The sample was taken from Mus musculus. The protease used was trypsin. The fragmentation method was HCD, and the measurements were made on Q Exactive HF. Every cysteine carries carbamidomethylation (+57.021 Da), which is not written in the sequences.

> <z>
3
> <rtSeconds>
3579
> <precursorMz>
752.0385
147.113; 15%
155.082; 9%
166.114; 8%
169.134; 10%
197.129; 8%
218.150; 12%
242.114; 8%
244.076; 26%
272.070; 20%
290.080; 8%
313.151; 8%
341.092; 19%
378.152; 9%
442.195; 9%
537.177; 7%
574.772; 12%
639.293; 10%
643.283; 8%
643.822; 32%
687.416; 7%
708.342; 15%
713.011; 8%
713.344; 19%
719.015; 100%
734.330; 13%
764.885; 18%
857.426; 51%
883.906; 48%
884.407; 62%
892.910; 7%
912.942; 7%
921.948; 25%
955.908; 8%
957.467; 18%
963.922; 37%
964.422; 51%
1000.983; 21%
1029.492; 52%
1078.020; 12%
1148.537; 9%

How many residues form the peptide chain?
Number of residues: 21.

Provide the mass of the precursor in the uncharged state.
Evaluating 3 × (m/z − 1.00728) gives 2253.094 Da.

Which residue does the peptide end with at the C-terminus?
Arginine, symbol R.

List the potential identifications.
VPGSAEGQLEPETAAEEVERR
Estimated confidence: 99%

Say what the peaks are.
y(2)^2 at 166.114 | a(2) at 169.134 | b(2) at 197.129 | internal-PGS at 242.114 | internal-PGSA at 313.151 | internal-PGSAE at 442.195 | y(11)^2 at 643.822 | y(12)^2 at 708.342 | y(20)^3 at 719.015 | y(13)^2 at 764.885 | y(15)^2 at 857.426 | y(16)-H2O^2 at 912.942 | y(16)^2 at 921.948 | y(17)^2 at 957.467 | y(18)^2 at 1000.983 | y(19)^2 at 1029.492 | y(20)^2 at 1078.020